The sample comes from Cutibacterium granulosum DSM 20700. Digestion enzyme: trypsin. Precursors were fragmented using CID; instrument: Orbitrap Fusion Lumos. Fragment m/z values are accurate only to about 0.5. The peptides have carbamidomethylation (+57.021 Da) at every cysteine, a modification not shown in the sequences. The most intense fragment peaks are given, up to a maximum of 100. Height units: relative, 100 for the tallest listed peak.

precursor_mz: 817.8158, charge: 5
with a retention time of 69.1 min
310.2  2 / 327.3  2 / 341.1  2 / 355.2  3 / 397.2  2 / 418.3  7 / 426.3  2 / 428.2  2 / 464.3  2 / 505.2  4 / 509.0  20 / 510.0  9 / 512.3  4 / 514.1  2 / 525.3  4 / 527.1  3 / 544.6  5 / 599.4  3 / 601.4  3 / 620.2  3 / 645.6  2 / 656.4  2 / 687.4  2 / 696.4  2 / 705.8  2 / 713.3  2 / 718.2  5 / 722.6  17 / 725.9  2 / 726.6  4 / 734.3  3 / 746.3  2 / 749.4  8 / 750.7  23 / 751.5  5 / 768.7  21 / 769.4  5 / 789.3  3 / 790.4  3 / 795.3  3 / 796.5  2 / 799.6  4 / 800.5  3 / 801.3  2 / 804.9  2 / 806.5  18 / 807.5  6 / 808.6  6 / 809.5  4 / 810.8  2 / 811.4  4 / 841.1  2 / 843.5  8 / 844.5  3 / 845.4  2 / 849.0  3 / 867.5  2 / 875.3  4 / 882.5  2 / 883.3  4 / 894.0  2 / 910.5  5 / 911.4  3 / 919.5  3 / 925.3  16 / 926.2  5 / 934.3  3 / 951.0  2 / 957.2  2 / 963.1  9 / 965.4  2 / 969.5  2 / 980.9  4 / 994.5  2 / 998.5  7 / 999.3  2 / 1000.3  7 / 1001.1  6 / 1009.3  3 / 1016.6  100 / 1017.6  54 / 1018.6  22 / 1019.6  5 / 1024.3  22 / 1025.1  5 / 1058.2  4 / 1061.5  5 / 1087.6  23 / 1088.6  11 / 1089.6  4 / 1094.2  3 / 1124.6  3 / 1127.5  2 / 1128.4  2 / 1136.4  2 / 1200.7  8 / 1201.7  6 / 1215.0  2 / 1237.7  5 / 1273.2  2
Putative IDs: {"EKNEGHGVEEAMIATGEFGKETTVVQLLAPLGEDSTIGK": 0.99}
Mods: none | Theoretical neutral mass: 4084.0311 Da | Mass error: +2.8 ppm | Cleavages seen: 9 of 38 | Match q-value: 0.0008 | From protein: Methylmalonyl-CoA epimerase (H641_01898, U1FEA6) | Location: 41-79 | Protein's organism: Cutibacterium granulosum | Precursor neutral mass: 4084.043 Da
Peak assignments: 418.3 is y4, 749.4 is y7, 806.5 is y8, 919.5 is y9, 1016.6 is y10, 509.0 is y10²⁺, 1087.6 is y11, 1200.7 is y12, 768.7 is y22³⁺, 1273.2 is b24²⁺, 1024.3 is b29³⁺, 807.5 is y8 13C, 1017.6 is y10 13C, 1088.6 is y11 13C, 1201.7 is y12 13C